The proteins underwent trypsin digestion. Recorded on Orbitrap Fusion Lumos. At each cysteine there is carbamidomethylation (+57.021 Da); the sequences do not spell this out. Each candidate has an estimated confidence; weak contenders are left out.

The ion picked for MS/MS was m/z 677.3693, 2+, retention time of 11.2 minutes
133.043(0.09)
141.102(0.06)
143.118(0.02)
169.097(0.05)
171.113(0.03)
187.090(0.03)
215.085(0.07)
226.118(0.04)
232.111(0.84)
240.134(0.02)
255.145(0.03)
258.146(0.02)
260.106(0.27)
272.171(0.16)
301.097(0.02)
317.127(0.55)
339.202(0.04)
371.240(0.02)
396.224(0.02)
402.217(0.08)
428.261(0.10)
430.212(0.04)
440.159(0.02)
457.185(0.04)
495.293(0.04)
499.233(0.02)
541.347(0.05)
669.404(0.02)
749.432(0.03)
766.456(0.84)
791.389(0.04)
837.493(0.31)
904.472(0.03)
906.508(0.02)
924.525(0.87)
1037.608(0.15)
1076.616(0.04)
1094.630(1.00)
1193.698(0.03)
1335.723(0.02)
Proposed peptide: CVGLSAPQLGVPR - 0.99
Modifications: only the fixed ones; Calculated monoisotopic mass: 1352.7235 Da; Mass error: +0.4 ppm; Matched intensity: 96%; Bond coverage: 11 of 12; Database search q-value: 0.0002; Neutral mass: 1352.724 Da; Order not shown by the fragments: P12-R13
Annotation: 133.04 a1 | 141.10 AP-CO internal | 143.12 GL-CO internal | 169.10 AP internal | 171.11 GL internal | 226.12 PQ internal | 232.11 a2 | 240.13 GLS-H2O internal | 255.15 y2-NH3 | 258.15 GLS internal | 260.11 b2 | 272.17 y2 | 317.13 b3 | 339.20 PQL internal | 371.24 y3 | 396.22 PQLG internal | 402.22 a4 | 428.26 y4 | 430.21 b4 | 495.29 PQLGV internal | 499.23 b5-H2O | 541.35 y5 | 669.40 y6 | 749.43 y7-NH3 | 766.46 y7 | 837.49 y8 | 906.51 y9-H2O | 924.53 y9 | 1037.61 y10 | 1076.62 y11-H2O | 1094.63 y11 | 1193.70 y12